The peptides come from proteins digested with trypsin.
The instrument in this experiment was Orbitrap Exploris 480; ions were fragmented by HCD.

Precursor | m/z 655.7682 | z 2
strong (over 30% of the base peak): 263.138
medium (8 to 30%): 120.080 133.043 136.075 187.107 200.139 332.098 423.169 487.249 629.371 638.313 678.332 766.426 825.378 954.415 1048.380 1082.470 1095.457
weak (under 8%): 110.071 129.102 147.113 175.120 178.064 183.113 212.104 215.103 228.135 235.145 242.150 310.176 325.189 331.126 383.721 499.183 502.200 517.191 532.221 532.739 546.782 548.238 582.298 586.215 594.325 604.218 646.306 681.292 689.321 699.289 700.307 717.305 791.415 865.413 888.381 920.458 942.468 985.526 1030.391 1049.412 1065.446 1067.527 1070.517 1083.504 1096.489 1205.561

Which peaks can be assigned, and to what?
120.080 immonium F
133.043 immonium C(cam)
263.138 y2+
331.126 b4+
423.169 y3+
499.183 b6-H2O+
517.191 b6+
586.215 b7-H2O+
604.218 b7+
699.289 b8-H2O+
717.305 b8+
888.381 b10+
1030.391 b11-H2O+
1048.380 b11+
1095.457 y10+

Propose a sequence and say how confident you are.
AGSDGESIGNC(cam)PF, 0.99

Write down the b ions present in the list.
b4, b6, b7, b8, b10 and b11.